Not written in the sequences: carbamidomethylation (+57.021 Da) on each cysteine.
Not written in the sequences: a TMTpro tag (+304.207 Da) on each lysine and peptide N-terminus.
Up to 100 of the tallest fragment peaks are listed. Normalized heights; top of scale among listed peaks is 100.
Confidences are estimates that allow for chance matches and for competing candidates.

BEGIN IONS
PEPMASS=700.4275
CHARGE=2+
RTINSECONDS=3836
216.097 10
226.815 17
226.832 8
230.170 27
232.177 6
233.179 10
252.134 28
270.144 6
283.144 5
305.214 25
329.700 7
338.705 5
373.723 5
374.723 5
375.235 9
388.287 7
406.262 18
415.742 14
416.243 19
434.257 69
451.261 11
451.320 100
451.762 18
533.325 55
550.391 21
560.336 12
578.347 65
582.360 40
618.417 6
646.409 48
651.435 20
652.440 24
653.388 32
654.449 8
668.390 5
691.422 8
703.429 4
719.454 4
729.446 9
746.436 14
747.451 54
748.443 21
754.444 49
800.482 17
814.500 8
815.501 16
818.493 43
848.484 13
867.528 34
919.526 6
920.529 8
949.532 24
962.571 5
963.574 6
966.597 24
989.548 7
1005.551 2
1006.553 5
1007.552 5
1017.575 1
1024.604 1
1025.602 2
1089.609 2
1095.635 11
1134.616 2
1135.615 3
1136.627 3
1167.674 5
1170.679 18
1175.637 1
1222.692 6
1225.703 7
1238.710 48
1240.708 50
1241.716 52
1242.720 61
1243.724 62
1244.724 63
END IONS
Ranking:
  EVLTAMK: 0.99
Mods: only the fixed ones
Calculated mass: 1398.8402 Da
Error: +0.2 ppm
Backbone bonds with an ion: 6 of 6
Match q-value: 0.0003
Species: Bdellovibrio bacteriovorus
Order not shown by the fragments: none
Matched peaks: intact tag 305.214; a1 406.262; b1 434.257; y1 451.320; b2 533.325; y2 582.360; a3 618.417; b3 646.409; precursor-H2O++ 691.422; b4-H2O 729.446; b4 747.451; y4 754.444; b5-H2O 800.482; b5 818.493; y5 867.528; b6 949.532; y6 966.597

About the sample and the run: Source species: Bdellovibrio bacteriovorus HD100. The proteins were cleaved with trypsin. Spectra from Orbitrap Fusion Lumos.